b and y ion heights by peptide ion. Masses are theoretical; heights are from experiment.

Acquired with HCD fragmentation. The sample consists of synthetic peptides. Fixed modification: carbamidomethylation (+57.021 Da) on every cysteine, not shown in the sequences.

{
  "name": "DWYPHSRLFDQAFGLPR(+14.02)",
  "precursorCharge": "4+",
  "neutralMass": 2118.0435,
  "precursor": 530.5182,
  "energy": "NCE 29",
  "mz": [1317.601, 860.897, 827.944, 779.418, 758.852, 723.333, 674.398, 659.304, 606.653, 603.361, 552.299, 519.948, 482.558, 465.177, 456.293, 399.271, 302.184, 302.114, 286.187, 189.135],
  "intensity": [2, 8, 2, 3, 35, 44, 10, 22, 5, 43, 7, 9, 2, 6, 100, 8, 11, 25, 36, 7],
  "label": ["b10+", "b14++", "y14++", "y13++", "b12++", "b11++", "y6+", "b10++", "y15+++", "y5+", "y14+++", "y13+++", "b11+++", "b3+", "y4+", "y3+", "y5++", "b2+", "y2+", "y1+"]
}

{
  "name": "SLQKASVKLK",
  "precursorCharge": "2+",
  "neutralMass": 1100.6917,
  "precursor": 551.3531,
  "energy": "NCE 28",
  "mz": [955.594, 901.583, 842.509, 773.524, 714.414, 645.429, 615.346, 574.392, 528.314, 507.837, 478.300, 457.277, 451.295, 329.182, 260.197, 201.123, 147.113],
  "intensity": [47, 39, 26, 100, 32, 89, 11, 26, 24, 21, 24, 8, 53, 29, 39, 42, 71],
  "label": ["b9+", "y8+", "b8+", "y7+", "b7+", "y6+", "b6+", "y5+", "b5+", "y9++", "b9++", "b4+", "y8++", "b3+", "y2+", "b2+", "y1+"]
}

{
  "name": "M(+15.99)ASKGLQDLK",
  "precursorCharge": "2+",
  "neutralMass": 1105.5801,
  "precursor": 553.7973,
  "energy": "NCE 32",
  "mz": [960.482, 959.552, 888.515, 847.398, 801.483, 732.371, 673.388, 616.366, 604.312, 503.282, 491.228, 480.280, 444.761, 434.207, 424.203, 401.245, 375.224, 306.112, 260.197, 219.080, 147.113],
  "intensity": [8, 11, 45, 56, 22, 5, 60, 7, 7, 9, 3, 10, 14, 3, 13, 4, 13, 9, 100, 35, 53],
  "label": ["b9+", "y9+", "y8+", "b8+", "y7+", "b7+", "y6+", "y5+", "b6+", "y4+", "b5+", "y9++", "y8++", "b4+", "b8++", "y7++", "y3+", "b3+", "y2+", "b2+", "y1+"]
}

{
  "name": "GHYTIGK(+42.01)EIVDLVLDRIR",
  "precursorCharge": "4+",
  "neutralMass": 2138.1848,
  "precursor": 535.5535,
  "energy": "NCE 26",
  "mz": [1041.536, 928.452, 799.410, 784.462, 755.951, 670.898, 629.304, 606.377, 572.283, 549.835, 523.310, 521.272, 504.303, 500.301, 464.730, 459.199, 444.304, 442.787, 400.208, 358.151, 195.088],
  "intensity": [2, 17, 8, 10, 3, 100, 8, 61, 9, 77, 2, 4, 6, 38, 9, 7, 5, 19, 10, 2, 2],
  "label": ["b9+", "b8+", "b7+", "y13++", "y12++", "y11++", "b6+", "y10++", "b5+", "y9++", "y13+++", "b9++", "y12+++", "y8++", "b8++", "b4+", "y3+", "y7++", "b7++", "b3+", "b2+"]
}